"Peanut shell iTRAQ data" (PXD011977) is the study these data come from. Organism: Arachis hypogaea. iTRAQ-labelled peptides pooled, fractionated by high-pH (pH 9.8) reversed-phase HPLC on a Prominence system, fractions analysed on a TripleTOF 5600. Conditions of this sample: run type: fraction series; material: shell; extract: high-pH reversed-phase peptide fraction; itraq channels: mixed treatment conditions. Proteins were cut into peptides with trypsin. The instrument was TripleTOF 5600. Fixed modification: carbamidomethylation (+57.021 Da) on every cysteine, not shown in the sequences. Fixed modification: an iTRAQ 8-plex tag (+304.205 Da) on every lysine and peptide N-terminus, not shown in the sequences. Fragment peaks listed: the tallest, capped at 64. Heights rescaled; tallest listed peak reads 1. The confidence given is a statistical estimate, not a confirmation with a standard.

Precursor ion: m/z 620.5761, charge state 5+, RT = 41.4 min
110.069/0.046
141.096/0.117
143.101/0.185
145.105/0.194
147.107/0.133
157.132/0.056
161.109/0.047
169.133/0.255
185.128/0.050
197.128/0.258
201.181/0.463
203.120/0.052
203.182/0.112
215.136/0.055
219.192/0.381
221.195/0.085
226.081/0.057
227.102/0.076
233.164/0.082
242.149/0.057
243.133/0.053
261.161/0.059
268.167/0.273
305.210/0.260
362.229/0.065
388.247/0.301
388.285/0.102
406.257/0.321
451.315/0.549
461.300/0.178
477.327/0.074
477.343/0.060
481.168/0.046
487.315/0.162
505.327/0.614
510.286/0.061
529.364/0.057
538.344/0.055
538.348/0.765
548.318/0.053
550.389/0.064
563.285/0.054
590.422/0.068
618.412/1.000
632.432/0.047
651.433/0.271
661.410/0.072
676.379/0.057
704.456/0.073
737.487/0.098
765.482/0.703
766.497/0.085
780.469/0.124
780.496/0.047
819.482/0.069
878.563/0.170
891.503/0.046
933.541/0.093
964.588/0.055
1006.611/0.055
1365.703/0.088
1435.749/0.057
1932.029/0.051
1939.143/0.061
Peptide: TVLFLQNDGTLKPVAIELSK
Estimated confidence: 0.99
Lower-ranked matches: none
Elemental formula: C121[13C]21H240N33[15N]3O39
Share of listed intensity explained: 63%
Backbone bonds with an ion: 12 of 19
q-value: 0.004
Precursor neutral mass: 3097.844 Da
Order taken from the database: N7-K12, P13-V14, A15-I16
What each peak is:
- internal AI-28, 157.132
- internal PV-28, 169.133
- internal AI, 185.128
- internal PV, 197.128
- internal TL, 215.136
- internal LQ, 242.149
- internal IE, 243.133
- y2-17^2, 261.161
- internal PVA, 268.167
- whole tag, 305.210
- b1, 406.257
- y1, 451.315
- a2, 477.327
- b2-18, 487.315
- b2, 505.327
- y2, 538.348
- a3, 590.422
- b3, 618.412
- y3, 651.433
- internal GTLK, 704.456
- a4, 737.487
- b4, 765.482
- y4, 780.469
- b5, 878.563
- y6, 964.588
- b6, 1006.611
- b12, 1939.143